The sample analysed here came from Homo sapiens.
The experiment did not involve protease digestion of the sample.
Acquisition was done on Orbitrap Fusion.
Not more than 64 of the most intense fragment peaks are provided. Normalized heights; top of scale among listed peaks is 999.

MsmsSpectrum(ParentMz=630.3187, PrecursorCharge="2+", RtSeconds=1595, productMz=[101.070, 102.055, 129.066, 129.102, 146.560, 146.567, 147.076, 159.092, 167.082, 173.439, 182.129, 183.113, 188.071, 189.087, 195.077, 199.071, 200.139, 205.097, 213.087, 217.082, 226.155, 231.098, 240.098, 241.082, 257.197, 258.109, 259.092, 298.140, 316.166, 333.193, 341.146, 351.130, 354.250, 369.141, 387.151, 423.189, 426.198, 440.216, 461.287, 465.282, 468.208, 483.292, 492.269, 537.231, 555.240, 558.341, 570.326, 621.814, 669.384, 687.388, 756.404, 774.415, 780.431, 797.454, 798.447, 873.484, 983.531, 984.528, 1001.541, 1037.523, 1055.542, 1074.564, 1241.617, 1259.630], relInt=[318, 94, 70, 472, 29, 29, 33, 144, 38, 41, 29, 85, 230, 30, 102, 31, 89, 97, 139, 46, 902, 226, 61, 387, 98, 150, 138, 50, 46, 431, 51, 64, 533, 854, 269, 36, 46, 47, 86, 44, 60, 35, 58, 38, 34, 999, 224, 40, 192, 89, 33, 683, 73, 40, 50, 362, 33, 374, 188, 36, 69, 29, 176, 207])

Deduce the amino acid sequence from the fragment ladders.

Precursor neutral mass is 1258.623 Da (m/z 630.3187, charge state 2+).

y ladder as read from the C-terminus, with water plus a proton (19.018) as the base:
y1 205.097: +186.079 = W
y2 333.193: +128.096 = K
y3 461.287: +128.094 = K
y4 558.341: +97.054 = P
y5 687.388: +129.047 = E
y6 774.415: +87.027 = S
y7 873.484: +99.069 = V
y8 1001.541: +128.057 = Q
Gap between the last y ion and the whole peptide (MH+): 258.09 = a mass that would fit E + E

b series, reading in from the N-terminus, initial value a proton (1.007):
b2 259.092: +258.085 = a mass that would fit E + E
b3 387.151: +128.059 = Q
b ion 1055.542: +668.391 = residues not identified by this step
Subtracting water and the last b ion from MH+: 186.08 = W

Reading, N- to C-terminus: {258.085}QVSEPKKW (unresolved stretches are given as masses).

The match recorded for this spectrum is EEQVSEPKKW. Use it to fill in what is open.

- EE: calculated 258.085, observed 258.085
Calculated mass 1258.619 Da; observed 1258.623 Da.

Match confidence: 99%
Interpreted peaks:
immonium Q: 101.070
a1: 102.055
immonium W: 159.092
int(SE-CO): 189.087
int(SE-H2O): 199.071
y1: 205.097
int(SE): 217.082
int(PK): 226.155
a2: 231.098
int(EQ-H2O): 240.098
b2-H2O: 241.082
int(KK): 257.197
int(EQ): 258.109
b2: 259.092
y2-NH3: 316.166
y2: 333.193
int(PKK): 354.250
b3-H2O: 369.141
b3: 387.151
y3: 461.287
b4-H2O: 468.208
int(EPKK): 483.292
y8-H2O++: 492.269
b5-H2O: 555.240
y4: 558.341
y5: 687.388
y6-H2O: 756.404
y6: 774.415
y7: 873.484
y8-H2O: 983.531
y8: 1001.541
b9-H2O: 1037.523
b9: 1055.542
p: 1259.630